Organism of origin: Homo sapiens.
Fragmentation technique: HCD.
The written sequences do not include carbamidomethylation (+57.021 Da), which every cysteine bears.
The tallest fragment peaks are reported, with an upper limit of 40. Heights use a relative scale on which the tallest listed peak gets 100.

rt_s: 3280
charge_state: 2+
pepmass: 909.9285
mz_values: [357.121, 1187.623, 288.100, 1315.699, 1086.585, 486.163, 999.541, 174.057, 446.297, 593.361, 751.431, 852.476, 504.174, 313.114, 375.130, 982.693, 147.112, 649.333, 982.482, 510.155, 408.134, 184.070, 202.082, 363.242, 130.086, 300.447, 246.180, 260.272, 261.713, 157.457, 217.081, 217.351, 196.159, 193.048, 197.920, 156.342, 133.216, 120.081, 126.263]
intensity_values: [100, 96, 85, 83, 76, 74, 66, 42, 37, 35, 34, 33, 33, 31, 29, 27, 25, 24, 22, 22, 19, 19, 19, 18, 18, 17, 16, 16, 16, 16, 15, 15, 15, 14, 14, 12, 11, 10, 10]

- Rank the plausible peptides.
  [+42.0106]-MNSEQTSFTSAFSLVK
Confidence: very strong

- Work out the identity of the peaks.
  y(1) 147.11
y(2) 246.18
y(4) 446.30
y(5) 593.36
y(7) 751.43
y(8) 852.48
y(9) 999.54
y(10) 1086.59
y(11) 1187.62
y(12) 1315.70
b(1) 174.06
b(2) 288.10
b(3) 375.13
b(4) 504.17
y(1)-17 130.09
y(12)-18(2+) 649.33
b(3)-18 357.12
b(4)-18 486.16
NS-18 internal 184.07
NS internal 202.08
SE internal 217.08
imm F 120.08

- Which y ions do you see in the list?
  y1, y2, y4, y5, y7, y8, y9, y10, y11 and y12.